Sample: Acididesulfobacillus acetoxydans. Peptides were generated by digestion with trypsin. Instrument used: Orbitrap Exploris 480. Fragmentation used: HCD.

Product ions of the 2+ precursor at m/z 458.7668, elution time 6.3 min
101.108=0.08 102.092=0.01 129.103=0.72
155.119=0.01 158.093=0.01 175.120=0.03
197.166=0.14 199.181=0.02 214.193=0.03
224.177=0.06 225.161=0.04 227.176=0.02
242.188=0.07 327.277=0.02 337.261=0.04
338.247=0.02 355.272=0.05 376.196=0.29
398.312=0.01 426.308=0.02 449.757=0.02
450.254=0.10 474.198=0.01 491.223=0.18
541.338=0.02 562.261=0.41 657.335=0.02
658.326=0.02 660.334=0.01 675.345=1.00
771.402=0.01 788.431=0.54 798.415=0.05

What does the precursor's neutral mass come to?
915.519 Da, obtained as 2 × (m/z − 1.00728).

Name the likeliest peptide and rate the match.
KLLADGSGR
How sure: 99%
Alternative assignments: none found

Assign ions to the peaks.
y1 at 175.120 | y4 at 376.196 | y5 at 491.223 | y6 at 562.261 | y7 at 675.345 | y8 at 788.431 | b2 at 242.188 | b3 at 355.272 | b4 at 426.308 | b5 at 541.338 | y1-NH3 at 158.093 | y5-NH3 at 474.198 | y7-H2O at 657.335 | y7-NH3 at 658.326 | y8-NH3 at 771.402 | b2-H2O at 224.177 | b2-NH3 at 225.161 | b3-H2O at 337.261 | b3-NH3 at 338.247 | a1 at 101.108 | a2 at 214.193 | a3 at 327.277 | a4 at 398.312 | parent-H2O++ at 449.757 | parent-NH3++ at 450.254 | internal-LL-CO at 199.181 | internal-LL at 227.176

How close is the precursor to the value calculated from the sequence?
That is an error of +5.7 ppm, since the calculated m/z is 458.7642.

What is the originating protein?
Activator of (R)-2-hydroxyglutaryl-CoA dehydratase (DEACI_0126, A0A8S0X2U2), residues 296 to 304.

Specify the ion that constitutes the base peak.
Peak m/z 675.345 -> y7: the last 7 residues (LADGSGR), charge 1+.